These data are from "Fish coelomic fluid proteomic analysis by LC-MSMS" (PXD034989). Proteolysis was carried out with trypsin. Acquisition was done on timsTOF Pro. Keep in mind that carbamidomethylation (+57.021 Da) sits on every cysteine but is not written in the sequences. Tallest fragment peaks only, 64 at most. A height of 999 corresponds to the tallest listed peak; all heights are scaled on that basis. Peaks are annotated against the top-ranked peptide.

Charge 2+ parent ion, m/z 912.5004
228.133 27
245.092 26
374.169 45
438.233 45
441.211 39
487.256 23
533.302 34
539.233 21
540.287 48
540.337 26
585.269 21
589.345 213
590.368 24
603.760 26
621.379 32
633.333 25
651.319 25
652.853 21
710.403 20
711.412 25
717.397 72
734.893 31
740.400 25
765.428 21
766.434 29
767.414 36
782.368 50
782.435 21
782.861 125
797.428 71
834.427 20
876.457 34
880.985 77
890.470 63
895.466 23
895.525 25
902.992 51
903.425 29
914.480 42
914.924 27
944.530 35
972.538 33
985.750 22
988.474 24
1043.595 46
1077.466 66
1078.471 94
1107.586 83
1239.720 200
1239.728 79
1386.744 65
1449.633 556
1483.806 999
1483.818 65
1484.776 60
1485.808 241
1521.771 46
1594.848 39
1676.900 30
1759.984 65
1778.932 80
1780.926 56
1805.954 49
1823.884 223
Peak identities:
438.233: b4
540.287: PM[+15.9949]PVV internal
585.269: b5
589.345: y5
717.397: y6
944.530: y8
1043.595: y9
1107.586: b10
1239.720: y11
1386.744: y12
1483.806: y13
1484.776: b14-H2O
1594.848: y14-NH3
Assignment: [+42.0106]-AVQPM[+15.9949]PVVNIQPGIFR (highly likely, 90%)
Mods: acetylation on the N-terminus and oxidation on M5; Calculated mass: 1822.9764 Da; Share of listed intensity explained: 39%; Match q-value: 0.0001; Order not fixed by the main ion series: A1-Q3, P6-V7, N9-I10, P12-R16